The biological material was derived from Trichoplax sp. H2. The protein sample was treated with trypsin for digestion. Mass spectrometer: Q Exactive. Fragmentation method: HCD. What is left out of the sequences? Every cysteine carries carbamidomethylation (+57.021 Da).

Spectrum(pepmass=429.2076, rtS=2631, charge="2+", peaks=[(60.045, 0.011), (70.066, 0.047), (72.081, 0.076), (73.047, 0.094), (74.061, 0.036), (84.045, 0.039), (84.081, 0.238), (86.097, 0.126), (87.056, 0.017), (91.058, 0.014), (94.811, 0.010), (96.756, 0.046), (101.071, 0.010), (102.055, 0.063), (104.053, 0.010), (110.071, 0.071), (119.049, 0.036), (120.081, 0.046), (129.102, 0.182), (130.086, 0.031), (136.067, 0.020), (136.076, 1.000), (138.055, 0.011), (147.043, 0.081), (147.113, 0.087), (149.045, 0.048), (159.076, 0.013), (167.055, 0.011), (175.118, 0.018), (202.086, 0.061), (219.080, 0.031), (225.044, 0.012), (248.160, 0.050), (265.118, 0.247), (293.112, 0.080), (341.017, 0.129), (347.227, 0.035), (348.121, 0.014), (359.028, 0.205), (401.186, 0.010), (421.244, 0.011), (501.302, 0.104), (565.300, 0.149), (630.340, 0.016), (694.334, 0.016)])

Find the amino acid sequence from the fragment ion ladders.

In neutral form, the 2+ precursor at m/z 429.2076 has a mass of 856.401 Da.

y ions read from the C-terminal end; the starting point is water plus a proton (19.018):
y1 147.113: +128.095 = K
y2 248.160: +101.047 = T
y3 347.227: +99.067 = V
y5 565.300: +218.073 = a gap consistent with A + M(+15.99), or M + S
y6 694.334: +129.034 = E
The whole peptide (MH+) lies 163.07 above the last y ion, matching Y

From these steps alone: YE<218.073>VTK.

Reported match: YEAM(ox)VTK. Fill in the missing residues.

- AM(ox): calculated 218.073, observed 218.073
Peptide mass: 856.400 Da (calculated).

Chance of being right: 0.99
Explained peaks:
* 72.081 = immonium V
* 74.061 = immonium T
* 84.045 = immonium E-H2O
* 84.081 = immonium K-NH3
* 102.055 = immonium E
* 104.053 = immonium M
* 129.102 = y1-H2O
* 130.086 = y1-NH3
* 136.076 = immonium Y
* 147.113 = y1
* 219.080 = internal AM(ox)
* 248.160 = y2
* 265.118 = a2
* 293.112 = b2
* 347.227 = y3
* 348.121 = internal EAM(ox)
* 501.302 = y5-CH4SO
* 565.300 = y5
* 630.340 = y6-CH4SO
* 694.334 = y6